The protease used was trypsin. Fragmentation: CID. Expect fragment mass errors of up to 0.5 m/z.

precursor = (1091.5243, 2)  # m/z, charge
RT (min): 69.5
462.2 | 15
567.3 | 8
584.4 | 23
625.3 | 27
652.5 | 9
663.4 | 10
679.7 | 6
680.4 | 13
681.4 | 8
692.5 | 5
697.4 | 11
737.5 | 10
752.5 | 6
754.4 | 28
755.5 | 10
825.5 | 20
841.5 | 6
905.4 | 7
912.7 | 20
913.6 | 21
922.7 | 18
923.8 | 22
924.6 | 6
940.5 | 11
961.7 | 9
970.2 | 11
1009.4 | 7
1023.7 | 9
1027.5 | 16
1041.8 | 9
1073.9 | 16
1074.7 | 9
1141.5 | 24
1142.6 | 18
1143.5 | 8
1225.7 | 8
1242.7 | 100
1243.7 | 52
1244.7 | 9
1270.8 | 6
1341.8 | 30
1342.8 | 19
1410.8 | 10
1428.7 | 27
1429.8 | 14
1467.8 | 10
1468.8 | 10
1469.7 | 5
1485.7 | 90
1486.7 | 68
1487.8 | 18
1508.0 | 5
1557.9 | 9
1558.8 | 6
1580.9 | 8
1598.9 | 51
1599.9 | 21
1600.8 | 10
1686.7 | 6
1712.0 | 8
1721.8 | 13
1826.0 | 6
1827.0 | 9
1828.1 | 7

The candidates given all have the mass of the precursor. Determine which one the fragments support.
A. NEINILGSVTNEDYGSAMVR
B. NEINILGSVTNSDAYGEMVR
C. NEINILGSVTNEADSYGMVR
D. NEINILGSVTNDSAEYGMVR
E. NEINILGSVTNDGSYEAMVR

The answer is D, NEINILGSVTNDSAEYGMVR. Matched b and y ions per candidate: 17 for A, 18 for B, 20 for C, 23 for D and 19 for E.

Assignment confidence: 99%
Ions assigned:
462.2,y4
625.3,y5
825.5,y7
1027.5,y9
1141.5,y10
1242.7,y11
1341.8,y12
1485.7,y14
1598.9,y15
1712.0,y16
1826.0,y17
913.6,y17^2
970.2,y18^2
584.4,b5
697.4,b6
841.5,b8
940.5,b9
1041.8,b10
1270.8,b12
1557.9,b15
1009.4,y9-H2O
1225.7,y11-NH3
1467.8,y14-H2O
1580.9,y15-H2O
567.3,b5-NH3
680.4,b6-NH3
737.5,b7-NH3
922.7,b9-H2O
1023.7,b10-H2O
754.4,y6 or b7
912.7,y8 or a9
1410.8,b14-H2O or y13-H2O
1428.7,y13 or b14
681.4,b6-NH3 M+1
1142.6,y10 M+1
1243.7,y11 M+1
1342.8,y12 M+1
1468.8,y14-H2O M+1
1486.7,y14 M+1
1558.8,b15 M+1
1599.9,y15 M+1